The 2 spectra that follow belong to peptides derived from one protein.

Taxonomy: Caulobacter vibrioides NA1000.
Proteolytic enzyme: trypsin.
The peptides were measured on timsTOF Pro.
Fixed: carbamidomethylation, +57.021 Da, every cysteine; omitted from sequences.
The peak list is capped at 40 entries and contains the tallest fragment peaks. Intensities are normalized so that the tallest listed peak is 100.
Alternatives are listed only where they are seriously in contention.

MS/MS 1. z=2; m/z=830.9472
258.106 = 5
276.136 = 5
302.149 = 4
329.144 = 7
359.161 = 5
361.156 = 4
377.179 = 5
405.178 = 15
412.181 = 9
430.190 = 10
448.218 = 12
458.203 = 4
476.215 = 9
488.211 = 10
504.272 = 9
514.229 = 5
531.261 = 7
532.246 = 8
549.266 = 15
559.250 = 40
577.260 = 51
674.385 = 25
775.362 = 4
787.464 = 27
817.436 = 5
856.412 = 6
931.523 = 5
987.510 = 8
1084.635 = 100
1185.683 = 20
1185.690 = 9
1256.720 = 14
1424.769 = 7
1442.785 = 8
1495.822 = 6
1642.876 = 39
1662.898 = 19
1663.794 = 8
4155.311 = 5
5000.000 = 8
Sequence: FAGEATPTVLGLDITR
Estimated confidence: near certain, 99%
Close rivals: nothing close
Identified fragments:
y4+	504.272
y6+	674.385
y7+	787.464
y10+	1084.635
y11+	1185.683
y12+	1256.720
y14+	1442.785
b3+	276.136
b4+	405.178
b5+	476.215
b6+	577.260
b8+	775.362
b10+	987.510
y14-H2O+	1424.769
y15-H2O+	1495.822
b5-H2O+	458.203
b6-H2O+	559.250
b9-H2O+	856.412
a4+	377.179
a5+	448.218
a6+	549.266
internal AGE	258.106
internal AGEA	329.144

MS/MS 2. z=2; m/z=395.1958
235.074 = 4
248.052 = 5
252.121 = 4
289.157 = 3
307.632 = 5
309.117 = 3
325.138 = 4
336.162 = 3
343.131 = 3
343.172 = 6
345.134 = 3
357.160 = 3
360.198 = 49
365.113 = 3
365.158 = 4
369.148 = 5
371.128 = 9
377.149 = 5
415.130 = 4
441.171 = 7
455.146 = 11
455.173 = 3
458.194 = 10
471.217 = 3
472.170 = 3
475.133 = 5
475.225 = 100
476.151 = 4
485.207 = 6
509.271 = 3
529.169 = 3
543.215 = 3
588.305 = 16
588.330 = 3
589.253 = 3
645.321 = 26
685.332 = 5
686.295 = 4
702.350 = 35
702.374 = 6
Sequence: SGGIDNAR
Estimated confidence: near certain, 99%
Close rivals: nothing close
Identified fragments:
y3+	360.198
y4+	475.225
y5+	588.305
y6+	645.321
y7+	702.350
y3-NH3+	343.172
y4-NH3+	458.194
y7-NH3+	685.332

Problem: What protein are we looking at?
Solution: Aminotransferase class I family protein (CCNA_02244, A0A0H3C9C3).

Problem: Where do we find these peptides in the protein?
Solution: FAGEATPTVLGLDITR (234-249), SGGIDNAR (250-257).

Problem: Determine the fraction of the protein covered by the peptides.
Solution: 6% of the sequence (24 out of 425 residues).